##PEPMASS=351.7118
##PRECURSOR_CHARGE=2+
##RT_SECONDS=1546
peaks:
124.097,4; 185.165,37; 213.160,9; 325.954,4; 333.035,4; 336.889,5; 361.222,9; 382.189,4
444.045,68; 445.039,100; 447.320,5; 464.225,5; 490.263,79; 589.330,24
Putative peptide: LVSANAK
Confidence: 0.60
Alternative assignments: something unlisted, 0.40
Annotated peaks: a2 at 185.17 | b2 at 213.16 | y5 at 490.26 | y6 at 589.33

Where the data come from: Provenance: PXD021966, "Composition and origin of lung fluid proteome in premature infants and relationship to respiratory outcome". The origin of the sample is Homo sapiens. Recorded for this sample: material: tracheal aspirate; clinical group: intubated premature infant with lung injury. The protease here was trypsin. Spectra were recorded on Q Exactive using HCD fragmentation.